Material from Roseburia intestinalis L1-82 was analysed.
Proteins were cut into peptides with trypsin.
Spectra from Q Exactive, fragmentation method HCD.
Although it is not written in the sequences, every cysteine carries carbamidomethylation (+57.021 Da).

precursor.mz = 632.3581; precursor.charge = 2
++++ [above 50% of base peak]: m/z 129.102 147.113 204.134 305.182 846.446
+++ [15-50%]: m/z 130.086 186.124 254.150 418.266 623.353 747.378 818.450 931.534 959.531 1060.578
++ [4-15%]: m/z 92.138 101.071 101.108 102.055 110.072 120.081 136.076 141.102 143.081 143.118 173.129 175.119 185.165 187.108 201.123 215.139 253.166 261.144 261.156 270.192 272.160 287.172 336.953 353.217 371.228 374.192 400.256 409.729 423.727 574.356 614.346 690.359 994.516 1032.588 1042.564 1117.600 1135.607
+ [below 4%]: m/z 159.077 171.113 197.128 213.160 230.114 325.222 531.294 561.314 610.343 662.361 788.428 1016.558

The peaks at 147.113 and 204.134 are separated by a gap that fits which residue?
The difference is 57.021, which corresponds to glycine (G), residue mass 57.021.

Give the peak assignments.
101.108 -> immonium K, 102.055 -> immonium E, 120.081 -> immonium F, 129.102 -> y1-H2O, 130.086 -> y1-NH3, 147.113 -> y1, 159.077 -> internal TG, 185.165 -> internal VL-CO, 186.124 -> y2-H2O, 187.108 -> y2-NH3, 197.128 -> internal LT-H2O, 204.134 -> y2, 213.160 -> internal VL, 215.139 -> internal LT, 253.166 -> b2-NH3, 254.150 -> internal LTG-H2O, 270.192 -> b2, 272.160 -> internal LTG, 287.172 -> y3-H2O, 305.182 -> y3, 371.228 -> internal GVLT, 374.192 -> b7(2+), 400.256 -> y4-H2O, 418.266 -> y4, 423.727 -> b8(2+), 561.314 -> b5, 574.356 -> y6, 623.353 -> prec-H2O(2+), 662.361 -> a6, 690.359 -> b6, 747.378 -> b7, 818.450 -> a8, 846.446 -> b8, 931.534 -> a9, 959.531 -> b9, 994.516 -> y10, 1032.588 -> a10, 1042.564 -> b10-H2O, 1060.578 -> b10, 1117.600 -> b11

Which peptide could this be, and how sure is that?
IRGSFEGVLTGK (confidence 99%)

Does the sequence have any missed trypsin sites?
It contains 1, located after R2.

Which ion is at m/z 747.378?
The ion at m/z 747.378 is b7, corresponding to the first 7 residues (IRGSFEG), charge 1+.

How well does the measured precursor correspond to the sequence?
The calculated m/z equals 632.3564; accordingly, the error equals +2.7 ppm.